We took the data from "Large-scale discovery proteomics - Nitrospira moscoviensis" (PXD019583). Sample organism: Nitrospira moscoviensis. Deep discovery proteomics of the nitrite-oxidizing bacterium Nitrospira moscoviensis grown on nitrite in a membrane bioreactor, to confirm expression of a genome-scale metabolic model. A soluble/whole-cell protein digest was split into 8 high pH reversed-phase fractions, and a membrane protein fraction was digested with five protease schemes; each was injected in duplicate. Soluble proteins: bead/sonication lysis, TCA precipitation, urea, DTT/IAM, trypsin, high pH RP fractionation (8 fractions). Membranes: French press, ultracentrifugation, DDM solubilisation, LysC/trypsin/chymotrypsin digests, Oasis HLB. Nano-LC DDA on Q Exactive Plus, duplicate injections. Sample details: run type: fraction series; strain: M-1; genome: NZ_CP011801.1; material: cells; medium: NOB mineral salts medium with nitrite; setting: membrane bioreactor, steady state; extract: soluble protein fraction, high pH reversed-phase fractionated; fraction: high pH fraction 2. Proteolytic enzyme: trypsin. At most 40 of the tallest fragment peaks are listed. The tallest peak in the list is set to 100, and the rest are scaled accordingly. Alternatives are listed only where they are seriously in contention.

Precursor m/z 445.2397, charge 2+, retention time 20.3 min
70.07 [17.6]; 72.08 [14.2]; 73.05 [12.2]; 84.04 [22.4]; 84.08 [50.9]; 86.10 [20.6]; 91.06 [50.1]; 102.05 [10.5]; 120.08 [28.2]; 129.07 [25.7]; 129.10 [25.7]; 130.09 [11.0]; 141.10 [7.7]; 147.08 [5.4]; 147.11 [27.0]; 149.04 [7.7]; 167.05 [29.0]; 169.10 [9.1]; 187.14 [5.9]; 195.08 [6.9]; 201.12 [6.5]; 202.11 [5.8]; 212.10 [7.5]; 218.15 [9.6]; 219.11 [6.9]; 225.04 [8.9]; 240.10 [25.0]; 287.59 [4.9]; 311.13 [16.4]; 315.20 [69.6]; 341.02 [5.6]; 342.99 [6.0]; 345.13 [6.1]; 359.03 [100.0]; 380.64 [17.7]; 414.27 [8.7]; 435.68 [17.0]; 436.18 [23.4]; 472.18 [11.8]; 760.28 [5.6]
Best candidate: EQAFVPAK [99%]
PTMs: none
Precursor mass error: -6.4 ppm
Bond coverage: 4 of 7
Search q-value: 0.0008
Fragment ions: 147.11 -> y1, 218.15 -> y2, 315.20 -> y3, 414.27 -> y4, 129.10 -> y1-H2O, 130.09 -> y1-NH3, 201.12 -> y2-NH3, 240.10 -> b2-H2O, 311.13 -> b3-H2O, 102.05 -> a1, 70.07 -> P immonium, 72.08 -> V immonium, 84.04 -> E-H2O immonium, 84.08 -> K-NH3 immonium, 120.08 -> F immonium